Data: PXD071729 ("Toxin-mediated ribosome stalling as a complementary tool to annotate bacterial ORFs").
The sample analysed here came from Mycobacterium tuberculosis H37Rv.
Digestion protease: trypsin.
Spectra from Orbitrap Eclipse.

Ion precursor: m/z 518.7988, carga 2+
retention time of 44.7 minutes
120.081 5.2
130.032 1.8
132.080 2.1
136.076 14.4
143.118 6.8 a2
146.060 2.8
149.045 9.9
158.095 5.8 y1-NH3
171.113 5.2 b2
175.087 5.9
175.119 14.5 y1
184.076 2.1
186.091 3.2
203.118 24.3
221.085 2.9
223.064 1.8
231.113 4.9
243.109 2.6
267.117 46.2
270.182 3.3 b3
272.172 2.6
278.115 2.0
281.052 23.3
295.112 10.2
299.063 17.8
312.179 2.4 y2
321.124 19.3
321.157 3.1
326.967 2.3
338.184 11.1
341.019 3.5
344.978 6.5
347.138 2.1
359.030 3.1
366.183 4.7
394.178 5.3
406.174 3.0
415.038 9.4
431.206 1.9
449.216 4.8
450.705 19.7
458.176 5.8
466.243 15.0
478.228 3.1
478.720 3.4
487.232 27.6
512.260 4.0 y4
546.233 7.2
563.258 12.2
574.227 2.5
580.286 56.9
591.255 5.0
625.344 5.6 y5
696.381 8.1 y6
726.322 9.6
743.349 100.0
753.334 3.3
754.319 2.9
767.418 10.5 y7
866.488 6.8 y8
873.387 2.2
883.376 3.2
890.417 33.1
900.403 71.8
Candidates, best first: {"AVVAALAEHR": "strong, 90%"}
Mods: none; Chemical formula: C45H77N15O13; Precursor error: +0.5 ppm; Intensity explained: 10%; Source protein: Pyridoxal phosphate homeostasis protein (Rv2148c, P9WFQ7); Protein positions: 133-142; Organism: Mycobacterium tuberculosis; Order taken from the database: A1-V2, A7-E8